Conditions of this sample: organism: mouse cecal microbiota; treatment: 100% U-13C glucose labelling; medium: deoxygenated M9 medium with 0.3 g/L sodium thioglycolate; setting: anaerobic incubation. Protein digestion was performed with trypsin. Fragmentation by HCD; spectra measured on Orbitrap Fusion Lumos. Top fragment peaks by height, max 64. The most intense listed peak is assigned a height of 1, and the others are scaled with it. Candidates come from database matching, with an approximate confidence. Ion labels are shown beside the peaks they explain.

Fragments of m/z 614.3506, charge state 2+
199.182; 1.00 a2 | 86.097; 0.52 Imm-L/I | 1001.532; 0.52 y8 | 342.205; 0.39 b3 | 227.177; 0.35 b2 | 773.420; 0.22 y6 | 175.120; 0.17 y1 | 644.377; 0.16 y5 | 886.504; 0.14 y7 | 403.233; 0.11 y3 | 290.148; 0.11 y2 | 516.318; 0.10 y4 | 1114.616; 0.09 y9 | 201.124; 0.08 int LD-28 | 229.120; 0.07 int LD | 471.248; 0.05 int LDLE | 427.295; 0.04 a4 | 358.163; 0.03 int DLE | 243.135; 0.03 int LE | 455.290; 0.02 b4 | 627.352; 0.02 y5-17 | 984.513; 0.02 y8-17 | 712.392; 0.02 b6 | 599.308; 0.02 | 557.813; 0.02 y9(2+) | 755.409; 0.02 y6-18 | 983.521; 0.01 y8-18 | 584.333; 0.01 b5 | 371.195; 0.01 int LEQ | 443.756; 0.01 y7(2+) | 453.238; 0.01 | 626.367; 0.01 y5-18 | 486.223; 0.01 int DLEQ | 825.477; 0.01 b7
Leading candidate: ILDLEQLLDR - 0.99
Modifications: none
Molecular formula: C54H94N14O18
Monoisotopic mass: 1226.6871 Da
Explained intensity: 99%
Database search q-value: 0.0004
Precursor neutral mass: 1226.687 Da
Stretches of unproven order: none